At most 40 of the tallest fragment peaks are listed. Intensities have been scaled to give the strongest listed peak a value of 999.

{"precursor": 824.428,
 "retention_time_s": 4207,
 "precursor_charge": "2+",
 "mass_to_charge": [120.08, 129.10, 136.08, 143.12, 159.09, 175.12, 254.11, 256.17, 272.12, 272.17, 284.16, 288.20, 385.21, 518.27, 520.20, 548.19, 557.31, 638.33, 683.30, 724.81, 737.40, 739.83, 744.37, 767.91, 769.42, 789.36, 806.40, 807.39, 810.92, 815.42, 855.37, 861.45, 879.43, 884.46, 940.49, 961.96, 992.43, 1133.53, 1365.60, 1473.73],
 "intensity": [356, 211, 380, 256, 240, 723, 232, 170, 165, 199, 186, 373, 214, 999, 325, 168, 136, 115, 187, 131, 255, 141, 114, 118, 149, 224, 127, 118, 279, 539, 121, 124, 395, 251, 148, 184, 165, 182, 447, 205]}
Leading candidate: [Acetyl]-ASALIDRPAPYFER
Certainty: very weak
Precursor neutral mass: 1646.841 Da
Annotated peaks: 518.27 -> y8++, 175.12 -> y1, 815.42 -> precursor-H2O++, 879.43 -> y7, 136.08 -> imm. Y, 120.08 -> imm. F, 254.11 -> b3-H2O, 385.21 -> b4, 1473.73 -> b13, 1133.53 -> y9-NH3, 272.12 -> b3, 769.42 -> b7, 767.91 -> y13++

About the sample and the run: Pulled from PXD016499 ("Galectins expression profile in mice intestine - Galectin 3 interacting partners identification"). Biological source: Mus musculus. Recorded for this sample: strain: C57BL/6; material: jejunum enterocytes. The protease here was trypsin. Fragmentation was carried out by HCD.